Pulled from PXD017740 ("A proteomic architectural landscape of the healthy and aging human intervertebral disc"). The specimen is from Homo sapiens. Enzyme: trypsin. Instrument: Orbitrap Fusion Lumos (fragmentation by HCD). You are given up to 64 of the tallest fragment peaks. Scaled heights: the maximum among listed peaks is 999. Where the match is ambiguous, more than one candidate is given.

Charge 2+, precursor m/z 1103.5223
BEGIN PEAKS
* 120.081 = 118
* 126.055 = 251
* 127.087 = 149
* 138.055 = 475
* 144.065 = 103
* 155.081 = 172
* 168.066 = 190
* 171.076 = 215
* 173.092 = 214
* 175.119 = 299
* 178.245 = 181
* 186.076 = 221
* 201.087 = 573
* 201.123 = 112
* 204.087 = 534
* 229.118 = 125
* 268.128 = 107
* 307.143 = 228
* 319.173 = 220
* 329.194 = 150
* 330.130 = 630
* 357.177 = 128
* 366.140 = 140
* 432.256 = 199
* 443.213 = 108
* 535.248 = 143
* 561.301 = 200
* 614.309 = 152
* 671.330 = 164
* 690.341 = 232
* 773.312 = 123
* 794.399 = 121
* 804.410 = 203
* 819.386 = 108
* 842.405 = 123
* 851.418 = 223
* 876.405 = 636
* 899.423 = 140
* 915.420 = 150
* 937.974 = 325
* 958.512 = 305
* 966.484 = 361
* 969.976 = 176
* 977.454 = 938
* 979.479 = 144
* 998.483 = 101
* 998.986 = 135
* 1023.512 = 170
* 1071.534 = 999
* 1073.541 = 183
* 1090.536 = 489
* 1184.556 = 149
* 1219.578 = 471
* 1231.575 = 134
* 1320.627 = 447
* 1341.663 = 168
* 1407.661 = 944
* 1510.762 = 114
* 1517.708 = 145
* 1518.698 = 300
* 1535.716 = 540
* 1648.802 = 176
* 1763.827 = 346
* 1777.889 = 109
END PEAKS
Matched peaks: 175.119 [y1]; 319.173 [y3]; 432.256 [y4]; 561.301 [y5]; 690.341 [y6]; 819.386 [y7]; 876.405 [y8]; 977.454 [y9]; 1090.536 [y10]; 1219.578 [y11]; 1320.627 [y12]; 1407.661 [y13]; 1535.716 [y14]; 1648.802 [y15]; 1763.827 [y16]; 201.087 [b2]; 330.130 [b3]; 443.213 [b4]; 671.330 [b6]; 1517.708 [y14-H2O]; 1518.698 [y14-NH3]; 173.092 [a2]; 201.123 [int(LD-CO)]; 229.118 [int(LD)]; 357.177 [int(DLQ)]
Proposed sequence: AEELDLQSTEITGEEELGSR (0.99)
Mods: none
Formula: C90H148N24O40
Calculated monoisotopic mass: 2205.0285 Da
Precursor mass error: +0.7 ppm
Share of listed intensity explained: 52%
Cleavages seen: 17 of 19
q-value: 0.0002
Measured neutral mass: 2205.030 Da